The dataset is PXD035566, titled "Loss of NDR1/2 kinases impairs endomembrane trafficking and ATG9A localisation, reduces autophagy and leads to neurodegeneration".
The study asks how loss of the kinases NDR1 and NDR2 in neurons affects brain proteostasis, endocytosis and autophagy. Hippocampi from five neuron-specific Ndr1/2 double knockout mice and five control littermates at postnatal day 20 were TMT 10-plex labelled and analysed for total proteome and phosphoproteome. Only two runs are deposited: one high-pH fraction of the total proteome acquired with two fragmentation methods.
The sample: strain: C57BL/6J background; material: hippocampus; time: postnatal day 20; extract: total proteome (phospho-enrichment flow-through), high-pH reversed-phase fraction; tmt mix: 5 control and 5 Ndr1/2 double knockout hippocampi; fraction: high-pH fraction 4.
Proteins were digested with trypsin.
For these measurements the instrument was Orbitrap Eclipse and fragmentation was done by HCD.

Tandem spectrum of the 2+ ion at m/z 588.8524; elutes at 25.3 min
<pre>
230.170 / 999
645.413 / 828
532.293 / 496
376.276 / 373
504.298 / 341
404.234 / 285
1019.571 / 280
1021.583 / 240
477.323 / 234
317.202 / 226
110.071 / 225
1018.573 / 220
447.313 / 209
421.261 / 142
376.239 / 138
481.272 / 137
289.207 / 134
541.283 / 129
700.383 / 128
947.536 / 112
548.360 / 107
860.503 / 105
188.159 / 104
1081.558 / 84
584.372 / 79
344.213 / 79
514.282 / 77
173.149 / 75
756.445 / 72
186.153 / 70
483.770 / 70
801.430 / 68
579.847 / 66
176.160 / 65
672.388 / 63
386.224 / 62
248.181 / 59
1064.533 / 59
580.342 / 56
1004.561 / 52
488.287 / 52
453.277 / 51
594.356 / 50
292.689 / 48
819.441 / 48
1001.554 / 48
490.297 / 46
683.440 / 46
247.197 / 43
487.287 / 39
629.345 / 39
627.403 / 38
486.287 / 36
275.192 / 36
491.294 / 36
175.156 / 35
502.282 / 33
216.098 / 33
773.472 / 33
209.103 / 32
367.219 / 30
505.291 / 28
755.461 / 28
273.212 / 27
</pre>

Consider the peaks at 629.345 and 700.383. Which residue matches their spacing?
The gap amounts to 71.038; the matching residue is alanine (A) at residue mass 71.037.

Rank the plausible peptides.
(+229.16)-SSQPATK(+229.16)
How sure: 0.99

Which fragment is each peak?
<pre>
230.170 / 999 tag ion
645.413 / 828 y4+
532.293 / 496 b3+
376.276 / 373 y1+
504.298 / 341 a3+
404.234 / 285 b2+
1019.571 / 280 ?
1021.583 / 240 ?
477.323 / 234 y2+
317.202 / 226 b1+
110.071 / 225 ?
1018.573 / 220 ?
447.313 / 209 ?
421.261 / 142 ?
376.239 / 138 a2+
481.272 / 137 ?
289.207 / 134 a1+
541.283 / 129 ?
700.383 / 128 b5+
947.536 / 112 ?
548.360 / 107 y3+
860.503 / 105 y6+
188.159 / 104 ?
1081.558 / 84 ?
584.372 / 79 ?
344.213 / 79 ?
514.282 / 77 b3-H2O+
173.149 / 75 ?
756.445 / 72 y5-NH3+
186.153 / 70 ?
483.770 / 70 ?
801.430 / 68 b6+
579.847 / 66 parent-H2O++
176.160 / 65 ?
672.388 / 63 a5+
386.224 / 62 b2-H2O+
248.181 / 59 ?
1064.533 / 59 ?
580.342 / 56 parent-NH3++
1004.561 / 52 ?
488.287 / 52 ?
453.277 / 51 ?
594.356 / 50 ?
292.689 / 48 ?
819.441 / 48 ?
1001.554 / 48 ?
490.297 / 46 ?
683.440 / 46 ?
247.197 / 43 ?
487.287 / 39 ?
629.345 / 39 b4+
627.403 / 38 y4-H2O+
486.287 / 36 ?
275.192 / 36 ?
491.294 / 36 ?
175.156 / 35 ?
502.282 / 33 ?
216.098 / 33 internal-SQ
773.472 / 33 y5+
209.103 / 32 ?
367.219 / 30 ?
505.291 / 28 ?
755.461 / 28 y5-H2O+
273.212 / 27 ?
</pre>

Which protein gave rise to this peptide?
Golgin subfamily A member 3 (Golga3, P55937), residues 174 to 180.

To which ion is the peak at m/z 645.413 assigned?
m/z 645.413, ion y4+, the last 4 residues (PATK), charge 1+.

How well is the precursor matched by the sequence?
Since the calculated m/z is 588.8531, the error works out to -1.1 ppm.